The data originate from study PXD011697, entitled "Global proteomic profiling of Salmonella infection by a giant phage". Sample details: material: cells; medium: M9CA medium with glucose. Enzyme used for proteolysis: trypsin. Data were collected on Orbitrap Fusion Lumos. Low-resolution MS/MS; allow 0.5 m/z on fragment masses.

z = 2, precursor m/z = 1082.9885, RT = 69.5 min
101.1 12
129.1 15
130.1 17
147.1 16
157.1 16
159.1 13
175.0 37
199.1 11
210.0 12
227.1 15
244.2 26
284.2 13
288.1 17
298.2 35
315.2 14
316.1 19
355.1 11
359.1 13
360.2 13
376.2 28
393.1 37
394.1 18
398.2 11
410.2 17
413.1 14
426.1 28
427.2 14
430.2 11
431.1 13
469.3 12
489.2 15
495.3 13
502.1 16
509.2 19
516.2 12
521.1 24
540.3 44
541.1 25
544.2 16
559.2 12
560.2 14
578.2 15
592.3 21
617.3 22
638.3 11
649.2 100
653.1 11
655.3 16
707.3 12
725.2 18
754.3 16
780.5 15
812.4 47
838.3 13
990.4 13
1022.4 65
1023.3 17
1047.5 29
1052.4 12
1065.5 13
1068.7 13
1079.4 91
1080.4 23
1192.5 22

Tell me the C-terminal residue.
Arginine (R)

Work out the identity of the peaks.
175.0 = y1, 393.1 = y2, 521.1 = y3, 592.3 = y4, 649.2 = y5, 812.4 = y6, 1022.4 = y8, 1079.4 = y9, 540.3 = y9 2+, 1192.5 = y10, 316.1 = b2, 559.2 = b4, 157.1 = y1-H2O, 426.1 = b3-H2O, 288.1 = a2, 159.1 = immonium W, 1023.3 = y8 isotope, 1080.4 = y9 isotope

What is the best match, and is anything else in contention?
EWQDENGNLGPLYGAQW(diox)R - highly likely, 90%

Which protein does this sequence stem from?
thymidylate synthase (SPN3US_0229, G5DEX2), residues 75 to 92.

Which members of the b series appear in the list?
b2 and b4.

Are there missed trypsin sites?
No missed cleavages.